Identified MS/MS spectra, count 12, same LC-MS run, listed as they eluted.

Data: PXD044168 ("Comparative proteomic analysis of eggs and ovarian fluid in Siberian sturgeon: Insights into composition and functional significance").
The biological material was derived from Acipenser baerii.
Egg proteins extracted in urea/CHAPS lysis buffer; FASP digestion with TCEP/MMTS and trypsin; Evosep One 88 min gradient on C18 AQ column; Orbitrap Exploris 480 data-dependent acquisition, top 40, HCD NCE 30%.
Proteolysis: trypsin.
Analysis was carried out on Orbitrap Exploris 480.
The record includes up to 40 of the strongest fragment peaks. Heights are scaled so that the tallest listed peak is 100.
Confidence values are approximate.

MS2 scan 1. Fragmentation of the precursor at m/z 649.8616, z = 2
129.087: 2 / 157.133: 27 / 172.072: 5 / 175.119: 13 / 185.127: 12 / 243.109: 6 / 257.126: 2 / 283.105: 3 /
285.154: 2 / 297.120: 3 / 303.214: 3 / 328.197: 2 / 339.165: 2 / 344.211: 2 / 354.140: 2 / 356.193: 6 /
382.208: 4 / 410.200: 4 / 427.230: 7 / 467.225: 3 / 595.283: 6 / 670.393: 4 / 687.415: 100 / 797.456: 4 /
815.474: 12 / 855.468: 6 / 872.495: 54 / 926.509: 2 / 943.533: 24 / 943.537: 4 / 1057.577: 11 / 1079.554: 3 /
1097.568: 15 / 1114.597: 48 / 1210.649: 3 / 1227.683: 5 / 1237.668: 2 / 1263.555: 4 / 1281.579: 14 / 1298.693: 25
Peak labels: 157.133 a2 | 172.072 int. GN | 175.119 y1 | 185.127 b2 | 243.109 int. GNA | 257.126 int. AGQ | 285.154 int. LGN | 303.214 y2 | 328.197 a4 | 339.165 b4-NH3 | 344.211 y6++ | 356.193 b4 | 410.200 b5-NH3 | 427.230 b5 | 467.225 b6-NH3 | 595.283 b7-NH3 | 670.393 y6-NH3 | 687.415 y6 | 797.456 y7-H2O | 815.474 y7 | 855.468 y8-NH3 | 872.495 y8 | 926.509 y9-NH3 | 943.533 y9 | 1057.577 y10 | 1097.568 y11-NH3 | 1114.597 y11 | 1210.649 y12-NH3 | 1227.683 y12
Ranking:
#1 ALGNAGQPSSIKR, confident, 99%
Matched intensity: 85% | Backbone bonds with an ion: 9 of 12

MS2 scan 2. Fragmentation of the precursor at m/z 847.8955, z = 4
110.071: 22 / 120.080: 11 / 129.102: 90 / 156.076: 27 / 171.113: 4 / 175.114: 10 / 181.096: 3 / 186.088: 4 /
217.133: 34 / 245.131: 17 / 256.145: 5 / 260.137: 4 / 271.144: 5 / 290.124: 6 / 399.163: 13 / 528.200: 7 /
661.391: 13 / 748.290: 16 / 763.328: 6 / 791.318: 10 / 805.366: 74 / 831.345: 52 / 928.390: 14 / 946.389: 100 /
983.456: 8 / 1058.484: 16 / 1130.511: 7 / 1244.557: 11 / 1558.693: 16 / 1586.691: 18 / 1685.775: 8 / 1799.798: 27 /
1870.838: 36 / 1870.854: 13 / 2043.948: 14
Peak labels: 110.071 immonium H | 120.080 immonium F | 156.076 y1 | 399.163 y4 | 528.200 y5 | 748.290 y7 | 928.390 y9-H2O | 946.389 y9 | 983.456 y18++ | 1058.484 y29+++ | 1130.511 y11 | 1244.557 y12
Ranking:
#1 SKPFPWGDGNHSLFHNSHVNALPTGYEGGEH, probable, 90%
Matched intensity: 35% | Backbone bonds with an ion: 9 of 30 | From protein: Cytochrome c oxidase subunit (COX6A1, A0AAD8CRP0) | Location: 80-110

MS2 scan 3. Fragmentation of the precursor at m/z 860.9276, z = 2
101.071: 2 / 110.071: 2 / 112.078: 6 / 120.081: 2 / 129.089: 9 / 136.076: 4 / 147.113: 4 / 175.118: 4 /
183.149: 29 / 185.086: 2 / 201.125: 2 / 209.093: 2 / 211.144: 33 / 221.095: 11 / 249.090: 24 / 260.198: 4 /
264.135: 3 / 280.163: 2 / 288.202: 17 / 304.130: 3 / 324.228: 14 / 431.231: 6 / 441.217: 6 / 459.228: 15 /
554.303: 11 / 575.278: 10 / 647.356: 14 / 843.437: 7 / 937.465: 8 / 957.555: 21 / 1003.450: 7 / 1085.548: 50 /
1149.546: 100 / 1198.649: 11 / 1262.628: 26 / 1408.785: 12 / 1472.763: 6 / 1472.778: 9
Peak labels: 147.113 y1 | 183.149 int. PI-CO | 211.144 int. PI | 221.095 a2 | 249.090 b2 | 260.198 y2 | 324.228 int. PIL | 431.231 a4 | 441.217 b4-H2O | 459.228 b4 | 554.303 b5-H2O | 575.278 y10++ | 937.465 y8 | 1085.548 y10-CH4SO | 1149.546 y10 | 1262.628 y11 | 1472.763 y13
Ranking:
#1 M(ox)TPILPDSTDM(ox)NILK, probable, 90%
Matched intensity: 72% | Backbone bonds with an ion: 6 of 14 | From protein: Vitellogenin (EOD39_12989, A0A662YPP2) | Location: 924-938

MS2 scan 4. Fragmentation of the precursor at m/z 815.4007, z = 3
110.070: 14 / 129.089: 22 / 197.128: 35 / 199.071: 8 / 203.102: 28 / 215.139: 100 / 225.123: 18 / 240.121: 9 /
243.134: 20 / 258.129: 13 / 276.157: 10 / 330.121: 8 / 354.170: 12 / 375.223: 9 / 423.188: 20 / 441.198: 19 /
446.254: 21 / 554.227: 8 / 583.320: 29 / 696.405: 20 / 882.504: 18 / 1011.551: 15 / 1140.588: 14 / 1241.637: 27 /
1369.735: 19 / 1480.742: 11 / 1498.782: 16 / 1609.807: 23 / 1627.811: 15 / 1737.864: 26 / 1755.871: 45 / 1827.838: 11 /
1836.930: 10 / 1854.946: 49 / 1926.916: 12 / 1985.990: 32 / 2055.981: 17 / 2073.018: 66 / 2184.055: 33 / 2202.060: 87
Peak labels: 110.070 immonium H | 215.139 a2 | 225.123 b2-H2O | 243.134 b2 | 276.157 y2 | 354.170 b3-H2O | 375.223 y3 | 441.198 b4-H2O | 583.320 y5 | 696.405 y6 | 882.504 y8 | 1011.551 y9 | 1140.588 y10 | 1241.637 y11 | 1369.735 y12 | 1498.782 y13 | 1609.807 y14-NH3 | 1737.864 y15-H2O | 1755.871 y15 | 1836.930 y16-H2O | 1854.946 y16 | 1985.990 y17 | 2055.981 y18-NH3 | 2073.018 y18 | 2184.055 y19-H2O | 2202.060 y19
Ranking:
#1 EIESMVEQEKTEESVIHAVEK, confident, 99%
Matched intensity: 77% | Backbone bonds with an ion: 15 of 20

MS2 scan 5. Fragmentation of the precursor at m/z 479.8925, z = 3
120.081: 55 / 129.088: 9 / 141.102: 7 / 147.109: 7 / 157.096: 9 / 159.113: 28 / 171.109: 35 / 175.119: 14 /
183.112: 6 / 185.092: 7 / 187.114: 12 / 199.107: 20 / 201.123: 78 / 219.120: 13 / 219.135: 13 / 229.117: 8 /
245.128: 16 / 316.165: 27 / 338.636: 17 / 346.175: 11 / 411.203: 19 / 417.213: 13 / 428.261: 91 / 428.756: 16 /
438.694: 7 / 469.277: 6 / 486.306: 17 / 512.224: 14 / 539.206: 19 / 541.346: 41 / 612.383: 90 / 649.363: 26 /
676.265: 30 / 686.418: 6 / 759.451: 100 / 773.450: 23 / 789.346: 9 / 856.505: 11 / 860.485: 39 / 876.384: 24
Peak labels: 120.081 immonium F | 175.119 y1 | 201.123 a2 | 229.117 b2 | 338.636 y5++ | 438.694 y7++ | 512.224 y8++ | 539.206 y4 | 676.265 y5 | 789.346 y6 | 876.384 y7
Ranking:
#1 DLSVFSLHQSC(mmts)R, confident, 99%
Matched intensity: 28% | Backbone bonds with an ion: 7 of 11
Probably mixed in: TPFALPVGR [z=2] - 199.107 b2 | 346.175 b3 | 417.213 b4 | 428.261 y4 | 541.346 y5 | 612.383 y6 | 759.451 y7 | 856.505 y8

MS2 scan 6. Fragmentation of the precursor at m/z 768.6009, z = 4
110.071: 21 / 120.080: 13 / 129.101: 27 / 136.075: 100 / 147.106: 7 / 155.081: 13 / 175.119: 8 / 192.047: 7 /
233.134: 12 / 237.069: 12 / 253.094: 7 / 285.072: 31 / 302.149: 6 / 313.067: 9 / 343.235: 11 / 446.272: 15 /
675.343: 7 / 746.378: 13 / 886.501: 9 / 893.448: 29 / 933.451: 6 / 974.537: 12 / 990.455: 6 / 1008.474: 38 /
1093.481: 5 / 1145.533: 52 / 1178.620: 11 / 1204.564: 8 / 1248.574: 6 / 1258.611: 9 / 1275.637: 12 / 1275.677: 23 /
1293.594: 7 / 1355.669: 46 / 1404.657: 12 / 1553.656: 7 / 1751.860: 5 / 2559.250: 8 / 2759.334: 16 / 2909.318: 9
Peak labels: 110.071 immonium H | 120.080 immonium F | 136.075 immonium Y | 175.119 y1 | 253.094 int. HD | 285.072 a2 | 313.067 b2 | 446.272 y4 | 675.343 y6 | 746.378 y7 | 893.448 y8 | 990.455 y9-H2O | 1008.474 y9 | 1145.533 y10 | 1258.611 y11 | 1355.669 y12 | 2559.250 y22 | 2759.334 y24
Ranking:
#1 YC(mmts)AETLNC(mmts)REEALKPLHDFANDAISR, probable, 90%
Matched intensity: 65% | Backbone bonds with an ion: 11 of 25

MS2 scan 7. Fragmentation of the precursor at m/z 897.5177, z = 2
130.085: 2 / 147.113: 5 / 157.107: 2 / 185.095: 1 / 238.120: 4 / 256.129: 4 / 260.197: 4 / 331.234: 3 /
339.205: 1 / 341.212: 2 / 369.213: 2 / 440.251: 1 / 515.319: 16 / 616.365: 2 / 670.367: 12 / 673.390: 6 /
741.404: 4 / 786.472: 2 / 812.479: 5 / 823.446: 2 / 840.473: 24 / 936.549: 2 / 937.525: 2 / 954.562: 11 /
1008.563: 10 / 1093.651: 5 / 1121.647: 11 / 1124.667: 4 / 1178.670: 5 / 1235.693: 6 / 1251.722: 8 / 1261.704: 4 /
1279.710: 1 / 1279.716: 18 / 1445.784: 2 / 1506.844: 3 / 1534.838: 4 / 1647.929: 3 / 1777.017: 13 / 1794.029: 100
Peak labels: 130.085 y1-NH3 | 147.113 y1 | 238.120 int. GTP-H2O | 256.129 int. GTP | 260.197 y2 | 331.234 y3 | 339.205 int. AVPA | 369.213 int. IGTP | 440.251 int. PAIGT | 515.319 y5 | 616.365 y6 | 670.367 b5 | 673.390 y7 | 741.404 b6 | 786.472 y8 | 812.479 a7 | 823.446 b7-NH3 | 840.473 b7 | 936.549 y10-H2O | 937.525 b8 | 954.562 y10 | 1008.563 b9 | 1093.651 a10 | 1121.647 b10 | 1124.667 y12 | 1178.670 b11 | 1251.722 a12 | 1261.704 b12-H2O | 1279.716 b12 | 1445.784 b14-H2O | 1506.844 a15 | 1534.838 b15 | 1647.929 b16 | 1794.029 prec
Ranking:
#1 RWVLDAVPAIGTPSALK, confident, 99%
Matched intensity: 92% | Backbone bonds with an ion: 11 of 16

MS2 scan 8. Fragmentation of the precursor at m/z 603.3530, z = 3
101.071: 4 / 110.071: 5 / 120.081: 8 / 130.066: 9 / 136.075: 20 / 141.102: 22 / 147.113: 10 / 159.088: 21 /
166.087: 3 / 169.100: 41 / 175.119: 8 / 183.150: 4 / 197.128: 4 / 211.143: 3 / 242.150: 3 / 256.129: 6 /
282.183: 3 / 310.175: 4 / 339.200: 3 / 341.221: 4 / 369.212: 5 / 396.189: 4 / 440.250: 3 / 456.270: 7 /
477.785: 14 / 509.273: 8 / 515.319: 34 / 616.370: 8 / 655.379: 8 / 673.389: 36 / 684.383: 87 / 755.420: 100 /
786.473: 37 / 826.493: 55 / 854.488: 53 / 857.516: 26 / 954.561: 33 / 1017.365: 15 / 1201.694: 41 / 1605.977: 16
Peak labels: 147.113 y1 | 197.128 int. VP | 242.150 int. AIG | 256.129 int. GTP | 282.183 int. PAI | 339.200 int. AVPA | 369.212 b6-H2O++ | 440.250 int. PAIGT | 456.270 b3 | 477.785 y10++ | 515.319 y5 | 616.370 y6 | 655.379 y7-H2O | 673.389 y7 | 684.383 b5 | 755.420 b6 | 786.473 y8 | 826.493 a7 | 854.488 b7 | 857.516 y9 | 954.561 y10
Ranking:
#1 RWILDAVPAIGTPSALK, confident, 99%
Matched intensity: 69% | Backbone bonds with an ion: 10 of 16 | From protein: Vitellogenin (EOD39_12989, A0A662YPP2) | Location: 359-375

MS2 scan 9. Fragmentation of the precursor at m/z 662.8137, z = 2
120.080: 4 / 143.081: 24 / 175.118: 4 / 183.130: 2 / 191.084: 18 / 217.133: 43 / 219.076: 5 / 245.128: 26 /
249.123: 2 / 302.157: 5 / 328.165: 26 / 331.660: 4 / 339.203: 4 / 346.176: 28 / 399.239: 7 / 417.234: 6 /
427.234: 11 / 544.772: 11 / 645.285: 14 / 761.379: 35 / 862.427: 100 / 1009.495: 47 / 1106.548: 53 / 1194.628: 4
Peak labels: 120.080 immonium F | 175.118 y1 | 191.084 a2 | 217.133 int. PF-CO | 245.128 int. PF | 249.123 int. FT | 328.165 int. PFT-H2O | 331.660 y5++ | 339.203 int. PLQ | 346.176 int. PFT | 544.772 y9-H2O++ | 645.285 y5-NH3 | 761.379 y6 | 862.427 y7 | 1009.495 y8 | 1106.548 y9
Ranking:
#1 SMPFTVPLQC(mmts)R, confident, 98%
Matched intensity: 87% | Backbone bonds with an ion: 6 of 10

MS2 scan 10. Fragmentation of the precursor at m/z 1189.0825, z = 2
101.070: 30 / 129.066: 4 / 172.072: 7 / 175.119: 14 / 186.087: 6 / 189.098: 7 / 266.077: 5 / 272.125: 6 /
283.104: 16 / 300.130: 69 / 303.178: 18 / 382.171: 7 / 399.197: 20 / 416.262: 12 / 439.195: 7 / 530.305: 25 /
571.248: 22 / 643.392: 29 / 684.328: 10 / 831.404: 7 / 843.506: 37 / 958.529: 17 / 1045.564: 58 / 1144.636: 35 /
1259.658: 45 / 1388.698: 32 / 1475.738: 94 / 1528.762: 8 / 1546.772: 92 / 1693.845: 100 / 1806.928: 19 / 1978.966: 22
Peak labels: 101.070 immonium Q | 172.072 b2 | 175.119 y1 | 186.087 int. GQ | 272.125 int. VGD | 283.104 b3-NH3 | 300.130 b3 | 303.178 y2 | 382.171 b4-NH3 | 399.197 b4 | 416.262 y3 | 439.195 b5-NH3 | 530.305 y4 | 571.248 b6 | 643.392 y5 | 684.328 b7 | 831.404 b8 | 843.506 y7 | 958.529 y8 | 1045.564 y9 | 1144.636 y10 | 1259.658 y11 | 1388.698 y12 | 1475.738 y13 | 1528.762 y14-H2O | 1546.772 y14 | 1693.845 y15 | 1806.928 y16 | 1978.966 y18
Ranking:
#1 NGQVGDIFASEDVSDTVLNIQR, confident, 99%
Matched intensity: 98% | Backbone bonds with an ion: 18 of 21

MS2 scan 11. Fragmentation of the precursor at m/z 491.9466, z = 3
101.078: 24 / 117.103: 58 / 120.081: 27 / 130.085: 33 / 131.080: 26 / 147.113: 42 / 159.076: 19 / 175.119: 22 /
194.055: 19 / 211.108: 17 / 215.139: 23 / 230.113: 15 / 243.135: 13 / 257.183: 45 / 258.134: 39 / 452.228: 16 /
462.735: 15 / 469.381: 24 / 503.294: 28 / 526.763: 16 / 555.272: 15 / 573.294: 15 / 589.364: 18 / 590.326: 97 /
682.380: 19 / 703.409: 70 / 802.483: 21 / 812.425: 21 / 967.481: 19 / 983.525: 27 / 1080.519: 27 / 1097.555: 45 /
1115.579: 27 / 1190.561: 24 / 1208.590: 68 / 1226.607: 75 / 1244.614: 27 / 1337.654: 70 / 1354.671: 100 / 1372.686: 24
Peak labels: 131.080 a2 | 159.076 b2 | 175.119 y1 | 230.113 b3 | 503.294 y4 | 555.272 b6-H2O | 573.294 b6 | 590.326 y5 | 703.409 y6 | 802.483 y7
Ranking:
#1 SAATLEVVLSSIQR, confident, 99%
Matched intensity: 25% | Backbone bonds with an ion: 8 of 13 | From protein: Zona pellucida AX (ZPAX, A0A1S6PDB2) | Location: 457-470

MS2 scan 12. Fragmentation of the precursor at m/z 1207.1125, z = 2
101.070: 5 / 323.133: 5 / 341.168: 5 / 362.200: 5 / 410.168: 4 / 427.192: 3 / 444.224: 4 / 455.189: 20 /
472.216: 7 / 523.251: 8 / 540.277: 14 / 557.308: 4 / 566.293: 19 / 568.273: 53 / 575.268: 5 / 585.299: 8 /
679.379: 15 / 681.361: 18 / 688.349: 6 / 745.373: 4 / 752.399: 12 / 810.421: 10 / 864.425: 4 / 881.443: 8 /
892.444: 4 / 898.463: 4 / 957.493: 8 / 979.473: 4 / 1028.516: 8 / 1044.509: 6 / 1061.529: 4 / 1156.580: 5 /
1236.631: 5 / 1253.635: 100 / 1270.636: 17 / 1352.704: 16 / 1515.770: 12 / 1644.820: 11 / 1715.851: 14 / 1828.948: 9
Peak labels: 101.070 a1 | 362.200 y3 | 444.224 a4 | 455.189 b4-NH3 | 472.216 b4 | 557.308 a5 | 566.293 y5 | 568.273 b5-NH3 | 575.268 int. PGAAFM | 585.299 b5 | 679.379 y6 | 681.361 b6-NH3 | 752.399 b7-NH3 | 810.421 y7 | 881.443 b8-NH3 | 898.463 b8 | 957.493 y8 | 1028.516 y9 | 1044.509 b9-NH3 | 1061.529 b9 | 1156.580 y11 | 1253.635 y12 | 1352.704 y13 | 1515.770 y14 | 1644.820 y15 | 1715.851 y16 | 1828.948 y17
Ranking:
#1 QTQNILAEYVPGAAFMLGFSQK, confident, 99%
Matched intensity: 82% | Backbone bonds with an ion: 14 of 21